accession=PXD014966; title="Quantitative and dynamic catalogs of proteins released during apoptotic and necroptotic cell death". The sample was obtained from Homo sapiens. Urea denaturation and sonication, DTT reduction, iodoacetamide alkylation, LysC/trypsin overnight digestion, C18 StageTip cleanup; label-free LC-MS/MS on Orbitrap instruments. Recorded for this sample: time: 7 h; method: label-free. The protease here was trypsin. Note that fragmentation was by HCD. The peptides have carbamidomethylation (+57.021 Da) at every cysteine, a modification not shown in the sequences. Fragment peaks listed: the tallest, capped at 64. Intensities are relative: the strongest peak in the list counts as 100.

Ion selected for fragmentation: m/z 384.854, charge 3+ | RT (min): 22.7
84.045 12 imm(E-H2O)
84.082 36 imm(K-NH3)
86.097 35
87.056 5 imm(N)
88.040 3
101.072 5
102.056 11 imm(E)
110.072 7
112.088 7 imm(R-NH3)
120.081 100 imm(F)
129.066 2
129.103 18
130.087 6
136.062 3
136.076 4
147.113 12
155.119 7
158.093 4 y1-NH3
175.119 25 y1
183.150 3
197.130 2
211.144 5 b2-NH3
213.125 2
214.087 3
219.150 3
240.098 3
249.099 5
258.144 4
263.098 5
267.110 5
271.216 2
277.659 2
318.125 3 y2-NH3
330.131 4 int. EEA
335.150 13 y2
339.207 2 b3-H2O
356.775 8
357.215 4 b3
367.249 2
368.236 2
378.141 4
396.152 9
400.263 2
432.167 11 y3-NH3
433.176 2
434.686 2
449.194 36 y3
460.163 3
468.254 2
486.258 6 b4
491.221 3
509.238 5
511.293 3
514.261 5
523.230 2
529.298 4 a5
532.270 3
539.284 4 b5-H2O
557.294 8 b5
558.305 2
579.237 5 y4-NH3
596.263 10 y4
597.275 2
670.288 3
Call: KVEEAFNCR
How sure: very strong, 99%
Molecular formula: C48H77N15O16S
Intensity explained: 60%
From protein: Thimet oligopeptidase (THOP1, P52888)
Residues: 239-247
Precursor neutral mass: 1151.540 Da
Order taken from the database: K1-E3